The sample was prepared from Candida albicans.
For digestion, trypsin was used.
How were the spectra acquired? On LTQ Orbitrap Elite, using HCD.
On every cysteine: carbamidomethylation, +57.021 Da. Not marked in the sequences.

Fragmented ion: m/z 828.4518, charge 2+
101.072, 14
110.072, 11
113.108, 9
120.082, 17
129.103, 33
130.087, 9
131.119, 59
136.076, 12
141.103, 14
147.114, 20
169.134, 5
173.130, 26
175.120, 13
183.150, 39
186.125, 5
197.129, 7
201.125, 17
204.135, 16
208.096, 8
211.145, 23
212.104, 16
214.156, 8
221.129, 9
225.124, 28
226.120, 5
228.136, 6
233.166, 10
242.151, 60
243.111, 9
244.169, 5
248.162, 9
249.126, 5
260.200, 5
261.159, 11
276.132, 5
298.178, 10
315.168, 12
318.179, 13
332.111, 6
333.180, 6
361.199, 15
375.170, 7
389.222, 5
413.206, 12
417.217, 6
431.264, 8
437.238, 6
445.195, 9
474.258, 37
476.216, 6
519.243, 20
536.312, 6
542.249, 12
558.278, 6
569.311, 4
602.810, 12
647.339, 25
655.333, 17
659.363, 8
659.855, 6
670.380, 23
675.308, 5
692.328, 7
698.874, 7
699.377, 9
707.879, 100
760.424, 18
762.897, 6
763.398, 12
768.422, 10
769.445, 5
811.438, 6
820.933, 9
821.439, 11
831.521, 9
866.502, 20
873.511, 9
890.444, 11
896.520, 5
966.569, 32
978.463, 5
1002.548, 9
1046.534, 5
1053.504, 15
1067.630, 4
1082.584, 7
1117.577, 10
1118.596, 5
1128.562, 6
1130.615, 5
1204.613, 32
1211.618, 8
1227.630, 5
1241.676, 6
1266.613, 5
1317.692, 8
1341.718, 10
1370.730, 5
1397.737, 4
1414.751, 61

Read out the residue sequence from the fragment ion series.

The precursor ion (m/z 828.4518, charge 2+) has a neutral mass of 1654.889 Da.

y series, read from the C-terminus, starting from water plus a proton (19.018):
y1 147.114: +128.096 = K
y2 204.135: +57.021 = G
y3 333.180: +129.045 = E
y 519.243: +186.063 = possibly W, or A + D, or E + G (order not shown)
y 647.339: +128.096 = K
y 760.424: +113.085 = L/I
y 873.511: +113.087 = L/I
y 1002.548: +129.037 = E
y 1117.577: +115.029 = D
y 1204.613: +87.036 = S
y 1317.692: +113.079 = L/I
y 1414.751: +97.059 = P
Remainder from the last y ion to MH+: 241.15 = possibly L/I + Q (order not shown)

The steps fix <gap 241.15>PLSDELLK<gap 186.063>EGK, where a mass stands for residues that they leave open. I and L are not distinguished.

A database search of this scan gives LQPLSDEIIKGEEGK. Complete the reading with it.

241.15 Da is LQ, whose residues add up to 241.143.
186.063 Da is GE, whose residues add up to 186.064.
Calculated mass 1654.878 Da; observed 1654.889 Da.

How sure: 99%
Ion assignments: 147.11 (y1); 204.14 (y2); 333.18 (y3); 519.24 (y5); 647.34 (y6); 760.42 (y7); 873.51 (y8); 1002.55 (y9); 1117.58 (y10); 1204.61 (y11); 602.81 (y11²⁺); 1317.69 (y12); 1414.75 (y13); 707.88 (y13²⁺); 242.15 (b2); 129.10 (y1-H2O); 130.09 (y1-NH3); 186.13 (y2-H2O); 315.17 (y3-H2O); 445.20 (y4-NH3); 698.87 (y13-H2O²⁺); 762.90 (y14-H2O²⁺); 763.40 (y14-NH3²⁺); 225.12 (b2-NH3); 214.16 (a2); 298.18 (PLS internal); 332.11 (SDE internal); 413.21 (PLSD internal); 542.25 (PLSDE internal); 655.33 (PLSDEI internal); 101.07 (imm(Q)); 699.38 (y13-H2O²⁺ M+1)
Probably mixed in: IFQNVYGTYGHDLK (2+), giving 260.20 (y2); 261.16 (b2); 389.22 (b3); 569.31 (y5); 890.44 (y8); 1053.50 (y9); 1266.61 (y11)